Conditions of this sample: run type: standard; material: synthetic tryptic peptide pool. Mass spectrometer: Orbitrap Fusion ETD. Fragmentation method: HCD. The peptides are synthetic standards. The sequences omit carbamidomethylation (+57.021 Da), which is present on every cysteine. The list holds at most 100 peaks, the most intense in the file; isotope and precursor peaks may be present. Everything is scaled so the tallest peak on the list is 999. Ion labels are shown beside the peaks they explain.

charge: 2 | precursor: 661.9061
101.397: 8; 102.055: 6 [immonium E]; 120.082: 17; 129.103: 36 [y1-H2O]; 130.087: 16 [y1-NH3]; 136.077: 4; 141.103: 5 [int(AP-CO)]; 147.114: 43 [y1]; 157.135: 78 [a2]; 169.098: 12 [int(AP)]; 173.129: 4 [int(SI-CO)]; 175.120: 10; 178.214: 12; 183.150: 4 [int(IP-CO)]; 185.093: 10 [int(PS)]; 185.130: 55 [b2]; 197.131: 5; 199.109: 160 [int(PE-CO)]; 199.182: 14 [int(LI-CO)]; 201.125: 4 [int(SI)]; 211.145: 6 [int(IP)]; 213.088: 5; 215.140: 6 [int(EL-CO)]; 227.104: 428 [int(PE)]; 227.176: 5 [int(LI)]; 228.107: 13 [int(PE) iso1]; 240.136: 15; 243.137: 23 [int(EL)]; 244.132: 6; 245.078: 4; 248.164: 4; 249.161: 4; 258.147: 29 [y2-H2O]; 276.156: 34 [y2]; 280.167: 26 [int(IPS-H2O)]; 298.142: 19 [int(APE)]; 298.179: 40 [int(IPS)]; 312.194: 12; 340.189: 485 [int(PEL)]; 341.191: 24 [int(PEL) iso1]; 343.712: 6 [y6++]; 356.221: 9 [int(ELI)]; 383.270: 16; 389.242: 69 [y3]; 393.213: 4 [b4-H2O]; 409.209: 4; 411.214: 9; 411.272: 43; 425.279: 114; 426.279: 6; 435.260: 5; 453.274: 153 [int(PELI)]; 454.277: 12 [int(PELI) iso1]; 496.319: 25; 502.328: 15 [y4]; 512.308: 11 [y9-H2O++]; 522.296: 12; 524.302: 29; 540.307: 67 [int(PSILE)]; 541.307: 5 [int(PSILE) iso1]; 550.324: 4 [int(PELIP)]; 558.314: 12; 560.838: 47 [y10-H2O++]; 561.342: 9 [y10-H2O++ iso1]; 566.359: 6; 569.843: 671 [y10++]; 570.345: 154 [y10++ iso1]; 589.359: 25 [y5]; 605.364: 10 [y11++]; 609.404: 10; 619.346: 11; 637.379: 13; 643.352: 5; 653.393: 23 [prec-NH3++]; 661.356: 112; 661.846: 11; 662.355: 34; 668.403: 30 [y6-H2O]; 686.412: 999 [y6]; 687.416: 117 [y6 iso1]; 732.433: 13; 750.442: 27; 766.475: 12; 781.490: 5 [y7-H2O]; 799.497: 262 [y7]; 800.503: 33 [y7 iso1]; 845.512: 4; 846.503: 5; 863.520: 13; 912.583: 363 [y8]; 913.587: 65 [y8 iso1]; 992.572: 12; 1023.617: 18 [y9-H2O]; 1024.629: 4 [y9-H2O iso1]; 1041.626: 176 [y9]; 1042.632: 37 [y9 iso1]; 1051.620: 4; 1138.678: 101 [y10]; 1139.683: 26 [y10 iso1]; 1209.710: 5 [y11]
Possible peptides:
  LAPELIPSILEK (0.99)
Modified residues: none; Elemental formula: C62H107N13O18; Calculated mass: 1321.7857 Da; Explained intensity: 88%; Bonds covered: 11 of 11; Neutral mass: 1321.798 Da; Termini: one end was not made by the enzyme